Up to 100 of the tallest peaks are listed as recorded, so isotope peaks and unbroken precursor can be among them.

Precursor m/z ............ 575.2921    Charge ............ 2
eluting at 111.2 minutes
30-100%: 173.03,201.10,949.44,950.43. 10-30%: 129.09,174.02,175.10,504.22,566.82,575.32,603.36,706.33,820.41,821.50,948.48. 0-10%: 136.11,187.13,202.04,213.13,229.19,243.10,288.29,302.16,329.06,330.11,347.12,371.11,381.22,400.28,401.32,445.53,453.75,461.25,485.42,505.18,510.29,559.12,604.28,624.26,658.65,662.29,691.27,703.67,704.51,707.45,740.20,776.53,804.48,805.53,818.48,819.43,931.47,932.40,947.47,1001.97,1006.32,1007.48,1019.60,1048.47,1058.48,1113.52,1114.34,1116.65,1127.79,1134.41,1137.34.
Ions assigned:
| m/z | ion |
|---|---|
| 175.10 | y1+ +R |
| 288.29 | y2+ +L |
| 401.32 | y3+ +I |
| 504.22 | y4+ +C |
| 603.36 | y5+ +V |
| 706.33 | y6+ +C |
| 820.41 | y7+ +N |
| 949.44 | y8+ +E |
| 1048.47 | y9+ +V |
| 201.10 | b2+ +TV |
| 330.11 | b3+ +E |
| 931.47 | y8-H2O+ |
| 932.40 | y8-NH3+ |
| 173.03 | a2+ |
| 947.47 | a9+ |
| 505.18 | y4+ 13C |
| 604.28 | y5+ 13C |
| 707.45 | y6+ 13C |
| 821.50 | y7+ 13C |
| 950.43 | y8+ 13C |
Candidate: TVENCVCILR, probability 0.99
Modifications: none | Formula: C47H84N14O15S2 | Calculated mass: 1148.5682 Da | Precursor mass error: +1.3 ppm | Explained intensity: 62% | Cleavages seen: 9 of 9 | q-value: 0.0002 | Source protein: Catenin delta-2 (Ctnnd2, O35927) | Protein positions: 757-766 | Residues the ladder does not order: none

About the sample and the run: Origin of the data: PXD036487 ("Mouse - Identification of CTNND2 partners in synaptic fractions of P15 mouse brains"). The biological source of the sample is Mus musculus. Sample conditions: strain: Swiss; material: brain synaptic membrane fraction; time: postnatal day 15. Proteins were proteolysed with trypsin. Acquisition: HCD on Orbitrap Fusion. The fragment scans are low resolution (about ±0.5 m/z).